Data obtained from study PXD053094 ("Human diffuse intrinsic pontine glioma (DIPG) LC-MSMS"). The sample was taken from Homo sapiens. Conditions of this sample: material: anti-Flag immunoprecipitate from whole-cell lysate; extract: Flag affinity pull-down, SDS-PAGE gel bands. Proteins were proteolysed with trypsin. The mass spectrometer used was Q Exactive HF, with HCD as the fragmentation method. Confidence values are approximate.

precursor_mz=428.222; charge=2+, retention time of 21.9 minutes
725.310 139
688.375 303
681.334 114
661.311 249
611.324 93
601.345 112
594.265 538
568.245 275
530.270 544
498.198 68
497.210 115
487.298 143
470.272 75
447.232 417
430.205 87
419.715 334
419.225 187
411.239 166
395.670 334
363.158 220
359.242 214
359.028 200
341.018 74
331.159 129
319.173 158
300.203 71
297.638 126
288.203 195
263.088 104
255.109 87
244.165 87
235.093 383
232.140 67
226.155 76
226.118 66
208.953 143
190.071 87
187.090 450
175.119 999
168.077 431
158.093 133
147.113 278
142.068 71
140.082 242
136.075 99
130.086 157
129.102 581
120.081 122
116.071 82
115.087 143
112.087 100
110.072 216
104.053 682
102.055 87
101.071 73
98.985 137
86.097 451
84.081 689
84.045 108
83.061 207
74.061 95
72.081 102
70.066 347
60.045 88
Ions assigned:
175.119 → y1
86.097 → imm(L/I)
168.077 → b2-18
419.715 → precursor-17(2+)
568.245 → b6
359.242 → y3
288.203 → y2
419.225 → precursor-18(2+)
487.298 → y4
158.093 → a2
497.210 → b5
681.334 → b7
601.345 → y5
84.045 → imm(Q-17)
112.087 → imm(R-17)
255.109 → b3
470.272 → y4-17
101.071 → a1
Candidates, best first:
* QGS[Dehydrated]NQAIR 45%
Precursor neutral mass: 854.429 Da